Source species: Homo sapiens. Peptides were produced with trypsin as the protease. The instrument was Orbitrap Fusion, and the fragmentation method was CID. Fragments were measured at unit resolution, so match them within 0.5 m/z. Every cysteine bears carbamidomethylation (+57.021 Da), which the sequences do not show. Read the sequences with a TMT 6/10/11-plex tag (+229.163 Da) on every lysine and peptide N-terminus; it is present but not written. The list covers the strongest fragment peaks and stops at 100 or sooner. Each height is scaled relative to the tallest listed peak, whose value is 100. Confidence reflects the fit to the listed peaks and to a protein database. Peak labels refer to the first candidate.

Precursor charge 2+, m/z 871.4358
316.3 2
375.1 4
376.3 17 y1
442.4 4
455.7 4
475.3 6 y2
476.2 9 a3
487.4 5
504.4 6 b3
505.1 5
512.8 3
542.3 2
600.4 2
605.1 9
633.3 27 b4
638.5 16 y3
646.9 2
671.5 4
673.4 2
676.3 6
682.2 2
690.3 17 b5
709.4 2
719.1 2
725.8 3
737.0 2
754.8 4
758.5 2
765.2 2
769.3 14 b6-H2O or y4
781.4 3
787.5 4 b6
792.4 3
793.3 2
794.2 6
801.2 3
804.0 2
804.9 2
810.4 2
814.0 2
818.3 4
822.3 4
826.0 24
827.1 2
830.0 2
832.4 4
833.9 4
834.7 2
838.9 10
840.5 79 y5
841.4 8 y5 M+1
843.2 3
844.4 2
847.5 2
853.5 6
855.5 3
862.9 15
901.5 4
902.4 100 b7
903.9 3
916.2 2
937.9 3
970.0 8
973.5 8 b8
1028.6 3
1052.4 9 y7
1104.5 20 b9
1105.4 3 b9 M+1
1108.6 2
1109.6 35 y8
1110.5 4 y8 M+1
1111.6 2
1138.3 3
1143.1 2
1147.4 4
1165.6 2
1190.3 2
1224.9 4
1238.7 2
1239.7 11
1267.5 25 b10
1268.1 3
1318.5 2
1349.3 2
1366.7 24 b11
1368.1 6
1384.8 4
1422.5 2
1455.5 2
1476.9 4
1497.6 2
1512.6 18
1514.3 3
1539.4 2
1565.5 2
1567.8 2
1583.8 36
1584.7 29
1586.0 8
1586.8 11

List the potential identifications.
GGCEGPDAMYVK
Probability correct: 0.99

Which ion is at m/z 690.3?
m/z 690.3 corresponds to b5, i.e. the first 5 residues (GGCEG), charge 1+.

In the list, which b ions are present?
b3, b4, b5, b6, b7, b8, b9, b10 and b11.

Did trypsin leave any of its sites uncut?
No, none.